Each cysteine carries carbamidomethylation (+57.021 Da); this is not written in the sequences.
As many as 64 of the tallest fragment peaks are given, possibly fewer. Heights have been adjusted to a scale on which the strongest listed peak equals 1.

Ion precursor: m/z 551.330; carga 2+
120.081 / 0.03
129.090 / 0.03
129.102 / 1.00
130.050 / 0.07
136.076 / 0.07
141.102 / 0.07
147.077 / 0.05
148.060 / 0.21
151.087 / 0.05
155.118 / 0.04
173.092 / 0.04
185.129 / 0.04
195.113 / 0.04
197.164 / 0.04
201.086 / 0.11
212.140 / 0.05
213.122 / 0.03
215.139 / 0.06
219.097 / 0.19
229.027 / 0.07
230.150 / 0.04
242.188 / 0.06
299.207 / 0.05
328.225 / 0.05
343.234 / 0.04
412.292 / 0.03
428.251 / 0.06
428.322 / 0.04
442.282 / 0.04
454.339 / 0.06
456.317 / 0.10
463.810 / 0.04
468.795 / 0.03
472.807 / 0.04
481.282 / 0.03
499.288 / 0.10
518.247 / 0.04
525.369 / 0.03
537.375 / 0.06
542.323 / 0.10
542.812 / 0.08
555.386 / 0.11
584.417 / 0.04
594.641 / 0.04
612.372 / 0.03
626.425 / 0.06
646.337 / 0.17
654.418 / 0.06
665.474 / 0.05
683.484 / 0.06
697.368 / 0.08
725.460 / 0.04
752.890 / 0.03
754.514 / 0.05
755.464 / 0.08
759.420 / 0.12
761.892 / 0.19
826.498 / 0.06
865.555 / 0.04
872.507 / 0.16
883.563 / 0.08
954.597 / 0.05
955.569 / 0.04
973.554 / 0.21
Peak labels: y1 at 148.06 | y2 at 219.10 | y5 at 518.25 | y6 at 646.34 | y7 at 759.42 | y8 at 872.51 | y9 at 973.55 | b2 at 230.15 | b3 at 343.23 | b4 at 456.32 | b5 at 584.42 | b6 at 683.48 | b7 at 754.51 | b8 at 883.56 | b8²⁺ at 442.28 | b9 at 954.60 | y1-H2O at 130.05 | y2-H2O at 201.09 | y8-NH3²⁺ at 428.25 | b2-H2O at 212.14 | b2-NH3 at 213.12 | b6-H2O at 665.47 | b8-H2O at 865.56 | b9-H2O²⁺ at 468.80 | a4 at 428.32 | p-H2O²⁺ at 542.32 | p-NH3²⁺ at 542.81 | int. TL at 215.14 | int. KVA at 299.21 | int. TLI at 328.23 | int. IKVA at 412.29 | int. LIKV at 454.34
Candidates, best first:
1) KTLIKVAEAE, confident
Mods: none; Molecular formula: C49H88N12O16; Share of listed intensity explained: 48%; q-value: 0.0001; Protein: Endophilin-B2 (SH3GLB2, Q9NR46); Residues: 113-122

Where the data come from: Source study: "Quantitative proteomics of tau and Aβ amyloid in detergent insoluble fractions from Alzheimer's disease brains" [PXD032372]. Sample origin: Homo sapiens. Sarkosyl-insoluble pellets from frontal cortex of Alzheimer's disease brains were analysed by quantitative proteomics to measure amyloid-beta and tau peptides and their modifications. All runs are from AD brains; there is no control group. Recorded for this sample: material: frontal cortex; clinical group: Alzheimer's disease. Proteins were digested with Lys-N. Instrument = Orbitrap Eclipse; fragmentation = HCD.